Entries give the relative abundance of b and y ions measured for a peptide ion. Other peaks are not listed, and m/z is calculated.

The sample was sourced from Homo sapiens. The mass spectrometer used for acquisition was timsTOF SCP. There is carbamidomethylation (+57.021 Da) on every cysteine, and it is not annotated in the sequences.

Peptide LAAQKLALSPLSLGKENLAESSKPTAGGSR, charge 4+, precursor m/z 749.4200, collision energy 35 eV
319.172 | 31 y3
376.194 | 31 y4
384.224 | 41 b4
387.217 | 65 y8^2
447.231 | 42 y5
448.782 | 47 b9^2
497.308 | 79 b10^2
512.319 | 35 b5
548.279 | 35 y6
574.289 | 16 y12^2
597.366 | 76 b12^2
625.403 | 33 b6
645.331 | 100 y7
682.419 | 7 b14^2
696.440 | 21 b7
752.374 | 44 y15^2
773.426 | 23 y8
809.524 | 14 b8
810.988 | 55 b16^2
816.421 | 26 y16^2
844.932 | 37 y17^2
860.458 | 34 y9
896.556 | 44 b9
901.474 | 25 y18^2
944.990 | 41 y19^2
1001.532 | 26 y20^2
1076.533 | 24 y11
1147.570 | 42 y12

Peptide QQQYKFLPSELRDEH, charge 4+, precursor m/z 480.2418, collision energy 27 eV
257.124 | 71 b2
285.119 | 74 y2
335.169 | 61 y5^2
385.183 | 25 b3
400.146 | 61 y3
443.207 | 57 y7^2
491.733 | 85 y8^2
548.246 | 42 b4
548.275 | 73 y9^2
556.247 | 42 y4
669.331 | 62 y5
685.857 | 100 y11^2
798.374 | 57 y6
885.406 | 47 y7
895.447 | 35 y14^2

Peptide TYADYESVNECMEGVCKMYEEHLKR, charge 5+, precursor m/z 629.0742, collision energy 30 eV
336.155 | 47 b3
406.225 | 57 y6^2
416.298 | 100 y3
451.182 | 77 b4
553.357 | 28 y4
614.246 | 51 b5
617.324 | 93 y9^2
682.399 | 24 y5
775.384 | 68 y12^2
811.442 | 82 y6
830.320 | 44 b7
839.906 | 50 y13^2
974.505 | 73 y7
1105.546 | 60 y8

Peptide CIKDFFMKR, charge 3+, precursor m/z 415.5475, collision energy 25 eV
274.122 | 19 b2
303.214 | 28 y2
364.699 | 47 y5^2
434.254 | 100 y3
486.260 | 34 y7^2
517.244 | 24 b4
581.323 | 35 y4
664.312 | 25 b5
728.391 | 52 y5
843.418 | 24 y6

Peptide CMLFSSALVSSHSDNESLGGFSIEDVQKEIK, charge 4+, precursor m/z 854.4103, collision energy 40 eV
292.078 | 100 b2
389.239 | 27 y3
405.162 | 35 b3
494.769 | 42 y8^2
517.334 | 26 y4
551.311 | 39 y9^2
552.231 | 22 b4
639.263 | 30 b5
645.393 | 19 y5
660.807 | 11 b12^2
668.361 | 30 y11^2
696.872 | 30 y12^2
725.383 | 41 y13^2
744.461 | 18 y6
797.332 | 22 b7
825.441 | 28 y15^2
859.488 | 33 y7
910.416 | 27 b8
946.984 | 26 y17^2
988.531 | 35 y8
1004.497 | 29 y18^2
1009.485 | 33 b9
1101.615 | 42 y9
1113.993 | 34 b21^2
1188.647 | 16 y10
1392.737 | 4 y12

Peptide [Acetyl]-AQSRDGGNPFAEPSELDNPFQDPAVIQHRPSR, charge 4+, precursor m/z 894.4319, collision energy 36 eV
414.683 | 85 b8^2
447.257 | 56 y7^2
463.210 | 46 b9^2
536.744 | 48 b10^2
572.263 | 78 b11^2
580.836 | 51 y10^2
600.274 | 10 b5
657.295 | 25 b6
714.317 | 44 b7
775.913 | 100 y13^2
824.439 | 39 y14^2
828.359 | 23 b8

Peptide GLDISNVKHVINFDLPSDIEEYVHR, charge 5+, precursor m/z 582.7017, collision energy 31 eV
286.140 | 24 b3
312.178 | 63 y2
399.224 | 24 b4
411.246 | 33 y3
473.243 | 20 y7^2
532.298 | 48 b10^2
574.273 | 27 y9^2
574.310 | 26 y4
600.299 | 17 b6
622.799 | 100 y10^2
699.367 | 40 b7
703.352 | 69 y5
776.910 | 21 b14^2
832.395 | 18 y6
945.479 | 39 y7
1147.538 | 12 y9

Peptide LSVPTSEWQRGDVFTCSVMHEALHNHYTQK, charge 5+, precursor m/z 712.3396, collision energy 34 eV
201.123 | 27 b2
275.171 | 32 y2
300.192 | 32 b3
376.219 | 100 y3
395.696 | 34 y6^2
464.225 | 39 y7^2
539.282 | 31 y4
556.286 | 38 y9^2
620.807 | 28 y10^2
621.317 | 24 b11^2
676.341 | 31 y5
689.337 | 49 y11^2
754.857 | 40 y12^2
790.384 | 37 y6
804.391 | 10 y13^2
847.907 | 19 y14^2
927.443 | 15 y7
927.922 | 15 y15^2
932.438 | 29 b16^2
975.954 | 23 b17^2
978.446 | 26 y16^2
1040.527 | 45 y8
1051.980 | 31 y17^2
1101.515 | 22 y18^2
1111.564 | 28 y9
1159.538 | 26 b20^2
1187.539 | 10 y20^2
1241.627 | 8 b11
1377.666 | 26 y11
1441.671 | 4 b25^2

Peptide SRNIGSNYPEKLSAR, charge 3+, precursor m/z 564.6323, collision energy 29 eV
246.156 | 16 y2
333.188 | 30 y3
352.208 | 43 y6^2
365.186 | 36 b7^2
400.735 | 100 y7^2
446.272 | 83 y4
446.717 | 65 b8^2
471.267 | 26 b4
482.267 | 33 y8^2
528.289 | 37 b5
574.367 | 46 y5
611.315 | 33 y11^2
615.321 | 17 b6
623.812 | 9 b11^2
680.354 | 5 b12^2
703.410 | 20 y6
729.364 | 39 b7
800.462 | 66 y7
892.427 | 39 b8
1118.522 | 12 b10

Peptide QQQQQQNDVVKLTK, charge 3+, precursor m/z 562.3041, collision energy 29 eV
248.160 | 78 y2
257.124 | 60 b2
361.245 | 61 y3
385.183 | 41 b3
401.755 | 49 y7^2
458.777 | 100 y8^2
489.340 | 22 y4
588.408 | 64 y5
687.476 | 32 y6
802.503 | 41 y7
1044.605 | 60 y9

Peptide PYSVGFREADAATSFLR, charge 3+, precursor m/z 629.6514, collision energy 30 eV
261.123 | 20 b2
348.155 | 19 b3
404.211 | 16 b7^2
435.271 | 26 y3
447.224 | 24 b4
476.248 | 13 y9^2
522.303 | 26 y4
540.770 | 12 y10^2
561.764 | 24 b10^2
597.283 | 35 b11^2
618.820 | 29 y11^2
623.351 | 8 y5
632.801 | 30 b12^2
683.325 | 30 b13^2
692.354 | 29 y12^2
694.388 | 17 y6
720.865 | 35 y13^2
765.425 | 13 y7
770.399 | 8 y14^2
813.915 | 100 y15^2
880.452 | 10 y8
895.447 | 35 y16^2
1080.532 | 15 y10

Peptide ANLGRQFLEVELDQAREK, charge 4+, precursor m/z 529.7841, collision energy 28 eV
430.235 | 87 y7^2
494.757 | 95 y8^2
503.294 | 82 y4
512.294 | 39 b5
544.291 | 100 y9^2
608.812 | 97 y10^2
629.333 | 43 b11^2
631.352 | 41 y5
640.353 | 50 b6
746.379 | 55 y6
787.421 | 51 b7
859.463 | 80 y7
988.506 | 54 y8

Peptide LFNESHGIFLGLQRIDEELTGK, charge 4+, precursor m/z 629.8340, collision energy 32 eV
261.160 | 39 b2
305.182 | 49 y3
375.203 | 36 b3
418.266 | 74 y4
591.277 | 44 b5
594.815 | 100 y10^2
676.351 | 68 y6
679.867 | 95 y12^2
791.378 | 18 y7
866.486 | 44 y15^2
904.462 | 10 y8
985.510 | 100 b17^2
1045.510 | 9 b9

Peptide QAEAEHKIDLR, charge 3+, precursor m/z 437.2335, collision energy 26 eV
288.203 | 100 y2
391.238 | 62 y6^2
403.230 | 43 y3
491.277 | 51 y8^2
516.314 | 37 y4
555.799 | 31 y9^2
568.291 | 38 b10^2
591.317 | 17 y10^2
644.409 | 45 y5
666.284 | 35 b6
781.468 | 27 y6